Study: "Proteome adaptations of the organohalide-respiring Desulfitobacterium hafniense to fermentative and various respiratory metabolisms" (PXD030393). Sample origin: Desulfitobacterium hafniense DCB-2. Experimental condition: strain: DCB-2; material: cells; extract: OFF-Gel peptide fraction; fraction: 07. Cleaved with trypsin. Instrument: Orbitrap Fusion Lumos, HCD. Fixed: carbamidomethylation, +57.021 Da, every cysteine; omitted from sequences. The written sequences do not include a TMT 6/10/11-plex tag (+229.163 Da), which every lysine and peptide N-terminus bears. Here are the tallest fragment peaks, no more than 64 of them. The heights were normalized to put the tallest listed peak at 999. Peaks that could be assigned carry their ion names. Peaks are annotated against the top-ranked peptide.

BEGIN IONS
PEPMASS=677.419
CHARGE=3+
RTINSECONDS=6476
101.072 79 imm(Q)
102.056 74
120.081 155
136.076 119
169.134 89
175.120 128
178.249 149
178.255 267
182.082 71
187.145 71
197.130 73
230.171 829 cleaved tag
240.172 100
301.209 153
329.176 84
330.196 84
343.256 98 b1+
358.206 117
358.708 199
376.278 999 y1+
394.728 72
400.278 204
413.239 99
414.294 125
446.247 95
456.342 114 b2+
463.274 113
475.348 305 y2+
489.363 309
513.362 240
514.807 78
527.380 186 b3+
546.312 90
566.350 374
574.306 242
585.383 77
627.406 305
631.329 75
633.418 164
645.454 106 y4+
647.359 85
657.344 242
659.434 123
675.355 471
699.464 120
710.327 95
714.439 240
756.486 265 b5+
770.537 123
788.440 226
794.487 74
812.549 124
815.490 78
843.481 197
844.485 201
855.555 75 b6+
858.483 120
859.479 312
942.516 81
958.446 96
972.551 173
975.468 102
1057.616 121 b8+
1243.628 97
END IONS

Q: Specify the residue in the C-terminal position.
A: It is lysine (K).

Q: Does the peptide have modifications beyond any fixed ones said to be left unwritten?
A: No modifications to list.

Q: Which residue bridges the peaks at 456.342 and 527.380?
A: They sit 71.038 apart, and that matches alanine (A) (residue mass 71.037).

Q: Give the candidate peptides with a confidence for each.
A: IIATQVDSLTNGIVK - 0.99

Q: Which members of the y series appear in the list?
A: y1, y2 and y4.

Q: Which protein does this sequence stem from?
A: Abortive phage infection protein C-terminal domain-containing protein (Dhaf_2826, B8FXD1), residues 350 to 364.

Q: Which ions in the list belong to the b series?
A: b1, b2, b3, b5, b6 and b8.

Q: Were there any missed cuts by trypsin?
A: None present.